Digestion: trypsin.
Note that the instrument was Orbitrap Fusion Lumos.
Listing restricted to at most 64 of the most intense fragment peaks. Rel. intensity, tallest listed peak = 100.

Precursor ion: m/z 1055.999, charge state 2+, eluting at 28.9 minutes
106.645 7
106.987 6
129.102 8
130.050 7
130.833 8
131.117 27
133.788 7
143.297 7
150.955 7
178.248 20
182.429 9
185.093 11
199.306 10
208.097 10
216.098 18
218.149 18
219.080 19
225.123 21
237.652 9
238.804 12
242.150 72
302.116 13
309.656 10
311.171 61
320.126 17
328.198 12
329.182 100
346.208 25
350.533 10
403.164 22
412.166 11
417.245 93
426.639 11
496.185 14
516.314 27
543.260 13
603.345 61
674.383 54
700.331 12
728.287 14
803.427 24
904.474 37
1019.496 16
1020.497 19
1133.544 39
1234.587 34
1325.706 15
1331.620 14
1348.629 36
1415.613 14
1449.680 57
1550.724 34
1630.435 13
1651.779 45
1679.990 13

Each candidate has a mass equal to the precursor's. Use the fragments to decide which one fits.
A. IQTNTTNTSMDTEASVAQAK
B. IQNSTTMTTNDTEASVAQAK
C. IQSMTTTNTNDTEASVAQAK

IQSMTTTNTNDTEASVAQAK (C). In terms of matched b and y ions, the counts are 10 for A, 12 for B and 17 for C.

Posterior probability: 0.99
Marked peaks: 129.102: y1-H2O, 216.098: internal QS, 218.149: y2, 219.080: internal SM, 225.123: b2-NH3, 242.150: b2, 302.116: internal SMT-H2O, 311.171: b3-H2O, 320.126: internal SMT, 328.198: y3-H2O, 329.182: b3, 346.208: y3, 417.245: y4, 516.314: y5, 543.260: b5-H2O, 603.345: y6, 674.383: y7, 803.427: y8, 904.474: y9, 1019.496: y10, 1020.497: y10 M+1, 1133.544: y11, 1234.587: y12, 1348.629: y13, 1449.680: y14, 1550.724: y15, 1651.779: y16